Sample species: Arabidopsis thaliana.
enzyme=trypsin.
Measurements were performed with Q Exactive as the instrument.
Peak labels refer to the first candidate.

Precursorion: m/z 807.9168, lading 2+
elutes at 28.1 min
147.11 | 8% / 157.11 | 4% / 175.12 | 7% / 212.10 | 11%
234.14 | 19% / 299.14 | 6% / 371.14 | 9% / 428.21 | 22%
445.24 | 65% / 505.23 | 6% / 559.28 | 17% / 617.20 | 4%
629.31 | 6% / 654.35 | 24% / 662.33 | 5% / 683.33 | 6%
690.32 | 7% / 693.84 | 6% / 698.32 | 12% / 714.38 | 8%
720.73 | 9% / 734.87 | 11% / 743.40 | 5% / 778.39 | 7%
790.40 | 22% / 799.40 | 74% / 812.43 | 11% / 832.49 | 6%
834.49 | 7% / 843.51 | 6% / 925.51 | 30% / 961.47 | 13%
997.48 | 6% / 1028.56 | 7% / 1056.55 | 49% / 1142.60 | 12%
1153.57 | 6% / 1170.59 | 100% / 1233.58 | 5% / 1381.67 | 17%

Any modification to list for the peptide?
Negative.

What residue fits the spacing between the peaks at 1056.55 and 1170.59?
The gap equals 114.04 and corresponds to asparagine (N), which has a residue mass of 114.04.

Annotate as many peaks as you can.
y1 +K 147.11, y2 +S 234.14, y4 +PN 445.24, y5 +N 559.28, y6 +M 690.32, y9 +SAL 961.47, b6 654.35, b8 +SA 812.43, b9 +L 925.51, b10 +M 1056.55, b11 +N 1170.59, b13 +PN 1381.67, b14^2 +S 734.87, y4-NH3 428.21, b11-NH3 1153.57, a10 1028.56, a11 1142.60, precursor-NH3^2 799.40, internal-NP 212.10, internal-PNS 299.14

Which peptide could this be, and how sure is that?
RPITADSALMNPNSK
Assignment confidence: very strong, 99%

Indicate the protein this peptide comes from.
Clathrin heavy chain 2 (CHC2, Q0WLB5), residues 64 to 78.